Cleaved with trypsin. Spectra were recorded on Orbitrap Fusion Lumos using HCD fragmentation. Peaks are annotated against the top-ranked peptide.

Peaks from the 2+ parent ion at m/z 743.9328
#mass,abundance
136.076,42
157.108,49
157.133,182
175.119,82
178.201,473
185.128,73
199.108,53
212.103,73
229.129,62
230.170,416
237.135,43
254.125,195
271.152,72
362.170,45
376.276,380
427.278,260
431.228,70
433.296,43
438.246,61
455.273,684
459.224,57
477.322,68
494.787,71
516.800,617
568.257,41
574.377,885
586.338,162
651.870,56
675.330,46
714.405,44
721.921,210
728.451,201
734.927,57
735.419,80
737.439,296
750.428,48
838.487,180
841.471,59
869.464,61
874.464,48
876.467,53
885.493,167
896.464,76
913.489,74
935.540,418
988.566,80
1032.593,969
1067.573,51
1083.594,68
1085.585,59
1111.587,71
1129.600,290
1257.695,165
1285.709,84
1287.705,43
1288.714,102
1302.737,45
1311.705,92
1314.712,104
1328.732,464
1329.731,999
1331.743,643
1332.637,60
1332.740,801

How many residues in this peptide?
11 residues.

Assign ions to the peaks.
m/z 136.08: immonium Y
m/z 157.13: a2
m/z 185.13: b2
m/z 199.11: internal PT
m/z 230.17: intact tag
m/z 271.15: internal NR
m/z 362.17: internal PTY
m/z 376.28: y1
m/z 427.28: a4
m/z 438.25: b4-NH3
m/z 455.27: b4
m/z 459.22: internal PPTY
m/z 477.32: y2
m/z 516.80: y7(2+)
m/z 574.38: y3
m/z 586.34: y8-NH3(2+)
m/z 651.87: y9(2+)
m/z 734.93: prec-H2O(2+)
m/z 735.42: prec-NH3(2+)
m/z 737.44: y4
m/z 750.43: b7
m/z 838.49: y5
m/z 885.49: a8
m/z 896.46: b8-NH3
m/z 913.49: b8
m/z 935.54: y6
m/z 1032.59: y7
m/z 1083.59: a10
m/z 1111.59: b10
m/z 1285.71: y9-NH3
m/z 1302.74: y9

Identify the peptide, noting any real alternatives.
ALNRPPTYPTK[+229.1629]
Chance of being right: 99%

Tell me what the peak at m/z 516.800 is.
Identity of m/z 516.800: y7(2+) - the last 7 residues (PPTYPTK), charge 2+.

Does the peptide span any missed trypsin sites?
No missed sites.

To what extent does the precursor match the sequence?
The calculated m/z is 743.9326, so the error is +0.3 ppm.

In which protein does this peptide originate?
Eukaryotic translation initiation factor 5 (Eif5, P59325), residues 45 to 55.